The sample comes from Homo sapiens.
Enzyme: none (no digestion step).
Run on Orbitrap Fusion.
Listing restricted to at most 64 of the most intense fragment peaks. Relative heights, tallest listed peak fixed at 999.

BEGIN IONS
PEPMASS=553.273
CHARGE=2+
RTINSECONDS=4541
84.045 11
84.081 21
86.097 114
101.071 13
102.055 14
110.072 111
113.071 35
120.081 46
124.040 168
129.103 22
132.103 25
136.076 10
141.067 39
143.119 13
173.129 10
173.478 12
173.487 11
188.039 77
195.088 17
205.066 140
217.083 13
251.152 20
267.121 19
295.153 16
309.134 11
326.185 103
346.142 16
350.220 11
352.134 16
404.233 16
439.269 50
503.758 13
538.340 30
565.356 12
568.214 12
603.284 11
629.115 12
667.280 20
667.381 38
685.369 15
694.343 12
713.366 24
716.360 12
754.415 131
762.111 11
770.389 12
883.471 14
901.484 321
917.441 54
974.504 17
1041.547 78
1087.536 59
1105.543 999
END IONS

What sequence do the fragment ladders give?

The 2+ precursor at m/z 553.273 corresponds to a neutral mass of 1104.531 Da.

The y ladder begins at 19.018 (water plus a proton) and is read from the C-terminus:
y1 132.103: +113.085 = L/I
y3 326.185: +194.082 = a gap consistent with G + H
y4 439.269: +113.084 = L/I
y5 538.340: +99.071 = V
y6 667.381: +129.041 = E
y7 754.415: +87.034 = S
y8 901.484: +147.069 = F
What remains between the final y ion and the whole peptide (MH+)? 204.05 = a gap consistent with C + T, or G + M(+15.99)

b series, read from the N-terminus, beginning at a proton (1.007):
b2 205.066: +204.059 = a gap consistent with C + T, or G + M(+15.99)
b3 352.134: +147.068 = F
b5 568.214: +216.080 = a gap consistent with C + L/I, or D + T, or E + S
b6 667.280: +99.066 = V

So far the sequence reads [204.059]FSEVL[194.082]L, with masses in place of the unread parts. Leu and Ile weigh the same, so both are written L.

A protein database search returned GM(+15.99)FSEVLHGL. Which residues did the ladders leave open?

Gap 204.059 -> GM(+15.99) (204.057)
Gap 194.082 -> HG (194.080)
Its calculated mass is 1104.527 Da, and the precursor gives 1104.531.

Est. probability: 99%
Fragment matches: 84.045 imm E-H2O; 86.097 imm L/I; 102.055 imm E; 110.072 imm H; 120.081 imm F; 132.103 y1; 141.067 b2-CH4SO; 205.066 b2; 326.185 y3; 350.220 int. VLH; 352.134 b3; 439.269 y4; 538.340 y5; 568.214 b5; 603.284 b6-CH4SO; 667.280 b6; 667.381 y6; 754.415 y7; 883.471 y8-H2O; 901.484 y8; 1105.543 parent